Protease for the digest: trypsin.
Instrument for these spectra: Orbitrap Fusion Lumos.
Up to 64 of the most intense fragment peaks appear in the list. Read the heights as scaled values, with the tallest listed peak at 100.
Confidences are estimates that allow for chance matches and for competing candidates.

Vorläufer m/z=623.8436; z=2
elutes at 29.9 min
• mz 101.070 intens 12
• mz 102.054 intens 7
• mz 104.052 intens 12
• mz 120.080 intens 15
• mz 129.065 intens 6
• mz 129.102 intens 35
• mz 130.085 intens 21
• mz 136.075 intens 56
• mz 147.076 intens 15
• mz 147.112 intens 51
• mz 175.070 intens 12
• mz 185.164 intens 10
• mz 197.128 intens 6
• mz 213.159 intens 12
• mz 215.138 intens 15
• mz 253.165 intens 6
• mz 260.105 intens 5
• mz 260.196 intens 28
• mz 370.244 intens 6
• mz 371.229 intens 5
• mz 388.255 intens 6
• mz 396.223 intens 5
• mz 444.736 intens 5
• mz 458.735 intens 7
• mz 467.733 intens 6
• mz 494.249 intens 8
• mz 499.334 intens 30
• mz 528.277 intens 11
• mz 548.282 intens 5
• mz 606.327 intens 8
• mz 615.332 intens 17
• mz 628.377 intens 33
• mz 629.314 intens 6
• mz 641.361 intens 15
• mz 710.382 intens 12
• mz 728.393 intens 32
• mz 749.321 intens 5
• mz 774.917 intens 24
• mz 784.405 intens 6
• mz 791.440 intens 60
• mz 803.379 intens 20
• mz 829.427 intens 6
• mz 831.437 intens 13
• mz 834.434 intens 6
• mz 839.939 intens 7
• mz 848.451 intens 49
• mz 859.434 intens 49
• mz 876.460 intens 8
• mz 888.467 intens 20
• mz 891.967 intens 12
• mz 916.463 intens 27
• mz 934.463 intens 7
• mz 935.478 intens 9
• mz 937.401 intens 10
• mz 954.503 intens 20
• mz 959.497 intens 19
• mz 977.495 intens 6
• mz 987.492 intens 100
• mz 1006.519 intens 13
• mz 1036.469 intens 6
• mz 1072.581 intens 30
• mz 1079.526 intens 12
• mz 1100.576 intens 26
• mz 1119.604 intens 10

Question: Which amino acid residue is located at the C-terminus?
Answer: K, that is, lysine.

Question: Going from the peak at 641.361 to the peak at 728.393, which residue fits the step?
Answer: Difference 87.032, in line with serine (S) (residue mass 87.032).

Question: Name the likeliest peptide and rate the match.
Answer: LREEISMQIK [firm]

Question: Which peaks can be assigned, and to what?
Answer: [(147.112, "y1"), (260.196, "y2"), (388.255, "y3"), (606.327, "y5"), (848.451, "y7"), (977.495, "y8"), (528.277, "b4"), (641.361, "b5"), (728.393, "b6"), (859.434, "b7"), (987.492, "b8"), (494.249, "b8 2+"), (1100.576, "b9"), (129.102, "y1-H2O"), (130.085, "y1-NH3"), (370.244, "y3-H2O"), (371.229, "y3-NH3"), (253.165, "b2-NH3"), (710.382, "b6-H2O"), (831.437, "a7"), (959.497, "a8"), (1072.581, "a9"), (615.332, "precursor-NH3 2+"), (260.105, "int(MQ)"), (101.070, "immonium Q"), (102.054, "immonium E"), (104.052, "immonium M")]

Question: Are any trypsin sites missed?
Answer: No cut occurred after R2, so the count is 1.

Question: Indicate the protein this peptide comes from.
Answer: Formate acetyltransferase (pflB, A0A2G8I7X0), residues 212 to 221; it is shared, with other genes numbering 2.